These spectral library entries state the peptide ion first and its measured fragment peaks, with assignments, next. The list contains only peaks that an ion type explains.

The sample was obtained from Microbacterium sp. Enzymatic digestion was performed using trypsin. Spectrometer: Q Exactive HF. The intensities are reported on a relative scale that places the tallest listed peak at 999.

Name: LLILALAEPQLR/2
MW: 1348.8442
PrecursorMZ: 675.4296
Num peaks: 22
157.133 33 LA-CO internal
158.093 23 y1-NH3
175.119 120 y1
185.129 101 LA internal
199.181 517 a2
226.119 27 PQ internal
227.175 999 b2
298.212 293 ILA internal
340.259 345 b3
369.249 35 LALA internal
411.297 261 LILA internal
453.344 27 b4
496.286 66 y4-NH3
496.384 28 a5
513.314 500 y4
524.382 150 b5
642.357 173 y5
713.394 514 y6
826.479 467 y7
897.515 562 y8
1010.600 466 y9
1123.683 123 y10
Probability correct: 0.99

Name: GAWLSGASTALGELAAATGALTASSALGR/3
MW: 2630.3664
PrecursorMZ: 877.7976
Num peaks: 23
185.129 75 AL internal
187.071 69 GE internal
230.112 59 ATG internal
232.140 442 y2
315.145 999 b3
345.225 82 y3
416.263 189 y4
428.232 216 b4
503.295 238 y5
515.265 283 b5
590.324 452 y6
643.318 110 b7
661.360 523 y7
762.411 834 y8
875.495 495 y9
946.529 208 y10
1003.548 683 y11
1104.606 389 y12
1157.614 80 y13-H2O
1175.639 220 y13
1201.581 78 b13
1246.679 106 y14
1300.700 70 y15-NH3
Probability correct: 0.99

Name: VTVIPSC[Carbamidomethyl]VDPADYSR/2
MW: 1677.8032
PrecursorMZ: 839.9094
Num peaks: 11
175.119 56 y1
183.112 209 b2-H2O
201.123 149 b2
282.181 894 b3-H2O
300.192 233 b3
425.213 164 y3
559.221 33 PSC[Carbamidomethyl]VD internal
708.331 550 y6
823.355 109 y7
1169.479 55 y10
1266.540 999 y11
Probability correct: 0.99